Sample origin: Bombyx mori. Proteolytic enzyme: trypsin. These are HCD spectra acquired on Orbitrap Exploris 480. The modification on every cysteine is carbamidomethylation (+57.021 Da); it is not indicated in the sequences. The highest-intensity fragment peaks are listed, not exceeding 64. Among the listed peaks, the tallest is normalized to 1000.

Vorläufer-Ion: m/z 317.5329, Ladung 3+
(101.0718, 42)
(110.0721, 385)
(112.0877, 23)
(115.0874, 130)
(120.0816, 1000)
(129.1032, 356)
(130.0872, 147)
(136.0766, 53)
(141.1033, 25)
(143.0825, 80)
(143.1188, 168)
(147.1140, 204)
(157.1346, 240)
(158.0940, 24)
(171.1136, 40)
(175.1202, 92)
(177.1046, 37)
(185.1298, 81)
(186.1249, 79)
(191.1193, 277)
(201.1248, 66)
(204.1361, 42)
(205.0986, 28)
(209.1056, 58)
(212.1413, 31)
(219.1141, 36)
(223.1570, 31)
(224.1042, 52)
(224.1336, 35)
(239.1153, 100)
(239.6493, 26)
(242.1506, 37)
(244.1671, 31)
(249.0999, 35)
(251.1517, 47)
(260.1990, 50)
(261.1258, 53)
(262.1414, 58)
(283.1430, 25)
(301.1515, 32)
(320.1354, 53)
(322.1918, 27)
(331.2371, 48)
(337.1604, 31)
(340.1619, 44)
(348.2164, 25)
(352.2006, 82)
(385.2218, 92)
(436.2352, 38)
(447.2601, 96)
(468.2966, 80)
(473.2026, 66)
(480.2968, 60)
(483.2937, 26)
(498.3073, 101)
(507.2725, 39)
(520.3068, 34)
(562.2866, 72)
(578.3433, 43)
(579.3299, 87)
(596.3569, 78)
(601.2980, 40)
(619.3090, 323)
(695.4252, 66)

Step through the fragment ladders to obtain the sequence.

For precursor m/z 317.5329 and charge 3+: neutral mass 949.577 Da.

Starting from water plus a proton (19.018), the y series reads from the C-terminus:
y1 147.1140: +128.0962 = K
y2 260.1990: +113.0850 = L/I
y3 331.2371: +71.0381 = A
y4 468.2966: +137.0595 = H
y5 596.3569: +128.0603 = Q
y6 695.4252: +99.0683 = V
Between the last y ion and the whole peptide (MH+): 255.16 = a gap, perhaps R + V

The b series goes from the N-terminus, and its starting value is a proton (1.007):
b2 185.1298: +184.1225 = a gap, perhaps A + L/I
b 483.2937: +298.1639 = an open gap

Between the cleavages of b 185.1298 and y 695.4252, by the precursor mass: 71.04 = A

These steps get as far as [184.1225]AVQHALK, leaving the gaps open. L stands for leucine or isoleucine, which have the same mass.

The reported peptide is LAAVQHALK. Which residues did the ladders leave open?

184.1225: LA, 184.121 by calculation
Its calculated mass is 949.571 Da, and the precursor gives 949.577.

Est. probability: 99%
Identified fragments:
ion	m/z
Q immonium	101.0718
H immonium	110.0721
y1-H2O	129.1032
y1-NH3	130.0872
y1	147.1140
a2	157.1346
b2	185.1298
int(AAV)	242.1506
y2	260.1990
int(HAL)	322.1918
y3	331.2371
y6++	348.2164
int(AVQH)	436.2352
y4	468.2966
b5	483.2937
y5-NH3	579.3299
y5	596.3569
y6	695.4252